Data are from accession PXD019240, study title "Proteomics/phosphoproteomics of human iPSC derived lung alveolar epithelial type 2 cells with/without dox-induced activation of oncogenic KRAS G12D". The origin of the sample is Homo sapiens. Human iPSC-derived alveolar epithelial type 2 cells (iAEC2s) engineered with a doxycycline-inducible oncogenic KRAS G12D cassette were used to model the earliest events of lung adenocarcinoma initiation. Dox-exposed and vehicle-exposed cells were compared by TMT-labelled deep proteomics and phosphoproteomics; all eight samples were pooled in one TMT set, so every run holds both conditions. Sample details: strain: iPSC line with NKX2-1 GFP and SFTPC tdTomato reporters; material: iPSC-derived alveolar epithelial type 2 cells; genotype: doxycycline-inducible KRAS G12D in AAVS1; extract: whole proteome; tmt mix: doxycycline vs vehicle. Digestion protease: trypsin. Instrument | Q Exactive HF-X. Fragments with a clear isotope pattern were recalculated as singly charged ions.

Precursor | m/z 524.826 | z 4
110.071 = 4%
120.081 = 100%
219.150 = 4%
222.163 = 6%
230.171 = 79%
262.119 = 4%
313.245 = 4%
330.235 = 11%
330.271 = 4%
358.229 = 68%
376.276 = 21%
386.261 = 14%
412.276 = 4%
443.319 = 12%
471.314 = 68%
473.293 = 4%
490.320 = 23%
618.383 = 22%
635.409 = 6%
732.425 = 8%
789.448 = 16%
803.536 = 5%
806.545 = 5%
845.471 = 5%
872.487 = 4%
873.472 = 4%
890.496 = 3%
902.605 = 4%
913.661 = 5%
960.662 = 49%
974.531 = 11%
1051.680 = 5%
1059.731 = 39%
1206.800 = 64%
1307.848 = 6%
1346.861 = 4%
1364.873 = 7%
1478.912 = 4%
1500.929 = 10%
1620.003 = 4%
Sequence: (tmt)-QIFNGTFVK(tmt)LNK(tmt) - 0.99
Elemental formula: C90[13C]12H165N20[15N]3O23
Calculated mass: 2095.2762 Da
Bond coverage: 10 of 11
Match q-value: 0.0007
Protein's organism: Homo sapiens
Labelled peaks: 120.081 (immonium F), 230.171 (cleaved tag), 262.119 (int(FN)), 330.235 (a1), 358.229 (b1), 376.276 (y1), 443.319 (a2), 471.314 (b2), 473.293 (y2-NH3), 490.320 (y2), 618.383 (b3), 732.425 (b4), 789.448 (b5), 872.487 (b6-H2O), 873.472 (b6-NH3), 890.496 (b6), 960.662 (y4), 1059.731 (y5), 1206.800 (y6), 1307.848 (y7), 1346.861 (y8-H2O), 1364.873 (y8), 1478.912 (y9)